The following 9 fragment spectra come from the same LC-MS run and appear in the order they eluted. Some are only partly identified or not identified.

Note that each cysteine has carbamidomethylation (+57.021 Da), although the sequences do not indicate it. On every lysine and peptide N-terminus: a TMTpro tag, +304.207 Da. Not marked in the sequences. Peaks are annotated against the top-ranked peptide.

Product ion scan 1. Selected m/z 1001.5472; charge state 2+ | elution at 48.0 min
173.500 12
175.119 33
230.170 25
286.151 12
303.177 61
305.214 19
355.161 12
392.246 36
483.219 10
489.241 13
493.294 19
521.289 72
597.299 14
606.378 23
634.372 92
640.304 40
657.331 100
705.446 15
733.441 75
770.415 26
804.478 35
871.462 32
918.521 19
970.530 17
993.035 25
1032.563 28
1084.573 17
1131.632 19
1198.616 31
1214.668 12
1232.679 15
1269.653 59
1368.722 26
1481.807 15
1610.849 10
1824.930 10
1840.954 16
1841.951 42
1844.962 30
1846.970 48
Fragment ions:
175.119	y1
286.151	y2-NH3
303.177	y2
305.214	whole tag
355.161	internal-PAGE
392.246	b1
483.219	internal-PAGEQ
489.241	y4
493.294	a2
521.289	b2
606.378	a3
634.372	b3
640.304	y6-NH3
657.331	y6
705.446	a4
733.441	b4
770.415	y7
804.478	b5
871.462	y8
918.521	b6
970.530	y9
993.035	parent-NH3 2+
1032.563	b7
1084.573	y10
1131.632	b8
1198.616	y11
1214.668	b9-H2O
1232.679	b9
1269.653	y12
1368.722	y13
1481.807	y14
1610.849	y15
Suggested sequence: SELVANNVTLPAGEQR (confidence 99%)

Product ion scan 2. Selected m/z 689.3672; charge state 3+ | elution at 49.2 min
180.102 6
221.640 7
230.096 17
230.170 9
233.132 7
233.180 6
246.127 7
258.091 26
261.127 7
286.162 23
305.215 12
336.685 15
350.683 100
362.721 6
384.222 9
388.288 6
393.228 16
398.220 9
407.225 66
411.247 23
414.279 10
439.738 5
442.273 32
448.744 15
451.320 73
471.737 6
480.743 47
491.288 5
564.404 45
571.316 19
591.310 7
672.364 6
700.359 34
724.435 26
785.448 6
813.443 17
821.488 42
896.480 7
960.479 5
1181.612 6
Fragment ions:
221.640	b1 2+
230.096	internal-PC-CO
233.132	internal-LM[Oxidation]-CO
258.091	internal-PC
261.127	internal-LM[Oxidation]
286.162	b2 2+
305.215	whole tag
350.683	b3 2+
362.721	y3 2+
398.220	b4-H2O 2+
407.225	b4 2+
411.247	y4 2+
414.279	a1
442.273	b1
451.320	y1
471.737	b5-H2O 2+
480.743	b5 2+
564.404	y2
571.316	b2
672.364	a3
700.359	b3
724.435	y3
785.448	a4
813.443	b4
821.488	y4
896.480	b5-CH4SO
960.479	b5
1181.612	b8-CH4SO
Suggested sequence: HEELM[Oxidation]LGDPCLK (confidence 99%)

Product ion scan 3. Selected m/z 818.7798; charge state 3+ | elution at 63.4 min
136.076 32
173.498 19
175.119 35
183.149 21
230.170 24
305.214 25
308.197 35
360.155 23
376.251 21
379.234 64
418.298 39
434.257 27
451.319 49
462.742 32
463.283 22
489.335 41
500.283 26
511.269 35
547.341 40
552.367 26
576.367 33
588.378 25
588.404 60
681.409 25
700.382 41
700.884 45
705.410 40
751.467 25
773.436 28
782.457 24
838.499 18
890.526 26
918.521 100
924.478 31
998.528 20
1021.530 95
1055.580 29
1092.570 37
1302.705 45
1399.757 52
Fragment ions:
175.119	y1
305.214	whole tag
308.197	internal-PPI
376.251	b1
379.234	internal-PPIA
462.742	y8 2+
463.283	b2
500.283	y4
511.269	y9 2+
576.367	b3
700.382	y13 2+
700.884	y13 2+ iso1
705.410	b4
890.526	a6
918.521	b6
924.478	y8
1021.530	y9
1055.580	b7
1092.570	y10
1302.705	y12
1399.757	y13
Suggested sequence: ASLENVHPPIAPPPTEIPDR (confidence 99%)

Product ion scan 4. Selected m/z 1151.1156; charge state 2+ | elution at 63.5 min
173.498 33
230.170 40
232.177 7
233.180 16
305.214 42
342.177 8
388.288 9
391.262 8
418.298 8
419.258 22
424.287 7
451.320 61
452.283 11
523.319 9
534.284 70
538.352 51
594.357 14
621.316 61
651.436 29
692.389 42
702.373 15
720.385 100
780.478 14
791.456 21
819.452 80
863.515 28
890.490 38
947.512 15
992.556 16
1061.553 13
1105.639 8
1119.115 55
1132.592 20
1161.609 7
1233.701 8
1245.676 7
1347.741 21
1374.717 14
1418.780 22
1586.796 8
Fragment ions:
305.214	whole tag
391.262	a1
419.258	b1
451.320	y1
534.284	b2
538.352	y2
621.316	b3
651.436	y3
692.389	a4
702.373	b4-H2O
720.385	b4
780.478	y4
791.456	a5
819.452	b5
863.515	y5-CH4SO
890.490	b6
947.512	b7
992.556	y6-CH4SO
1061.553	b9
1105.639	y7-CH4SO
1119.115	parent-CH4SO 2+
1132.592	b10
1233.701	y9-CH4SO
1245.676	b11
1347.741	y11-CH4SO
1374.717	b12
1418.780	y12-CH4SO
1586.796	b14-CH4SO
Suggested sequence: NDSVVAGGGAIEM[Oxidation]ELSK (confidence 99%)

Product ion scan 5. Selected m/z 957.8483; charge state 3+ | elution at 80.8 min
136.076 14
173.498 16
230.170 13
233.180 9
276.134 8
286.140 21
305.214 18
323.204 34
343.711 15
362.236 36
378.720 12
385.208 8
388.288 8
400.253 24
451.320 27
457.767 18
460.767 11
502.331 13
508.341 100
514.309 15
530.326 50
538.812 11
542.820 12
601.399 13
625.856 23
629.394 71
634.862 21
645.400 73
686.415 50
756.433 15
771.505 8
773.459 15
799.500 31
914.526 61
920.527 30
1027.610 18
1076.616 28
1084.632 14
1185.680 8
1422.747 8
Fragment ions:
136.076	Y immonium
276.134	internal-FQ
286.140	internal-GID
305.214	whole tag
323.204	y3 2+
362.236	b1
378.720	y4-NH3 2+
385.208	internal-VGID
451.320	y1
460.767	y5 2+
502.331	a3
508.341	y2
530.326	b3
538.812	y7 2+
601.399	a4
629.394	b4
645.400	y3
686.415	b5
756.433	y4-NH3
771.505	a6
773.459	y4
799.500	b6
914.526	b7
920.527	y5
1027.610	b8
1076.616	y7
1084.632	b9
1185.680	b10
1422.747	y10
Suggested sequence: GPAVGIDLGTTYSCVGVFQHGK (confidence 99%)

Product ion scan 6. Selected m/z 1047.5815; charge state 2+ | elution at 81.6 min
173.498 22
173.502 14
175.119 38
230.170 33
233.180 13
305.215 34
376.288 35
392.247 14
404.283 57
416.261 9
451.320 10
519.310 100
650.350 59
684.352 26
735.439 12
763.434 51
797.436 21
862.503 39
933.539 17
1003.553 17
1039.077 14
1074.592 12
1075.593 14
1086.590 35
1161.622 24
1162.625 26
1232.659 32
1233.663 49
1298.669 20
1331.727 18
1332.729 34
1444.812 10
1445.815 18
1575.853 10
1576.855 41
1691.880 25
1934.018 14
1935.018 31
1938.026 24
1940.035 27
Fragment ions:
175.119	y1
305.215	whole tag
376.288	a1
404.283	b1
416.261	y4
519.310	b2
650.350	b3
735.439	a4
763.434	b4
862.503	b5
933.539	b6
1003.553	y11
1039.077	parent-NH3 2+
1074.592	y12
1075.593	y12 iso1
1161.622	y13
1162.625	y13 iso1
1232.659	y14
1331.727	y15
1444.812	y16
1575.853	y17
Suggested sequence: VDMLVASAGTGGTITGIAR (confidence 99%)

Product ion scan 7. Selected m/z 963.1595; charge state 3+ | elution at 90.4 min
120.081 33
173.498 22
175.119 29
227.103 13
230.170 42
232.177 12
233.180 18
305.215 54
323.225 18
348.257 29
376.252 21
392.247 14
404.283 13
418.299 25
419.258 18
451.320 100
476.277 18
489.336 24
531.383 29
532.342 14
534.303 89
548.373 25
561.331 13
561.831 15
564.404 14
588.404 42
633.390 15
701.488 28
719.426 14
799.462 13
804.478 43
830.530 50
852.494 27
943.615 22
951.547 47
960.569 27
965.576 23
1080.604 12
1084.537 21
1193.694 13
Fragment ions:
120.081	F immonium
175.119	y1
305.215	whole tag
418.299	b1
531.383	b2
804.478	b5
951.547	b6
1084.537	y11-CH4SO
Suggested sequence: LISGEFIGALAM[Oxidation]SEPNAGSDVVSM[Oxidation]R (confidence 60%); none of these (confidence 40%)

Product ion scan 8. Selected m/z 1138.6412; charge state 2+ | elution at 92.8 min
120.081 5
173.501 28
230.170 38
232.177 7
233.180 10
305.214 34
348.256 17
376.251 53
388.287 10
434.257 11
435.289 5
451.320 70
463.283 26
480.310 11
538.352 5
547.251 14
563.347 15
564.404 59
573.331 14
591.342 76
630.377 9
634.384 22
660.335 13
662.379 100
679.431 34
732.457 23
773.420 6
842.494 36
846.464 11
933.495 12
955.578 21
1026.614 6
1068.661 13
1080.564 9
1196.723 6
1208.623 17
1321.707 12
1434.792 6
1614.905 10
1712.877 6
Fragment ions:
120.081	F immonium
305.214	whole tag
348.256	a1
376.251	b1
435.289	a2
451.320	y1
463.283	b2
547.251	internal-PSSFQ
563.347	a3
564.404	y2
573.331	b3-H2O
591.342	b3
634.384	a4
660.335	internal-PSSFQL
662.379	b4
679.431	y3
842.494	y4
846.464	b6
933.495	b7
955.578	y5
1068.661	y6
1080.564	b8
1196.723	y7
1208.623	b9
1321.707	b10
1434.792	b11
1614.905	y11
1712.877	b13
Suggested sequence: ASQAPSSFQLLYDLK (confidence 99%)

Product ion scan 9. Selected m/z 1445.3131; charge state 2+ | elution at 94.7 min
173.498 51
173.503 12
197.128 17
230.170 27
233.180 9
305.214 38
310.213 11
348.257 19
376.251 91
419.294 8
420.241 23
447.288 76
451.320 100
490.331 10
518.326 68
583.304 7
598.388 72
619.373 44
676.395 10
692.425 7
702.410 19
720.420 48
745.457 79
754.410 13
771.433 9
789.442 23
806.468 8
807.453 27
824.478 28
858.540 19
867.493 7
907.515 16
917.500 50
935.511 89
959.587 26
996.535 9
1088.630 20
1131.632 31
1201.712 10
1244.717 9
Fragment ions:
197.128	internal-PV
305.214	whole tag
310.213	internal-PVL
348.257	a1
376.251	b1
419.294	a2
447.288	b2
451.320	y1
490.331	a3
518.326	b3
598.388	y2
619.373	b4
692.425	a5
702.410	b5-H2O
720.420	b5
745.457	y3
789.442	b6-H2O
807.453	b6
858.540	y4
907.515	a7
917.500	b7-H2O
935.511	b7
959.587	y5
1088.630	y6
1131.632	b9
1201.712	y7
1244.717	b10
Suggested sequence: AAATTSQPVLTSQQIETIFFK (confidence 99%)

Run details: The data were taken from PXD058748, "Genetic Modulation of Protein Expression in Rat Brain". organism=Rattus norvegicus. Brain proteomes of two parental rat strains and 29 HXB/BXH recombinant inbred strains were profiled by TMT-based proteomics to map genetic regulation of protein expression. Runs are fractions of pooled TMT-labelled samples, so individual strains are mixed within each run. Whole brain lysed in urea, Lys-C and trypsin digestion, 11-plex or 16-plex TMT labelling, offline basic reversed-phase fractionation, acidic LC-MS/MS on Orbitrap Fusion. Experimental condition: material: whole brain. Protease for the digest: trypsin. Spectra from Orbitrap Fusion, fragmentation method HCD.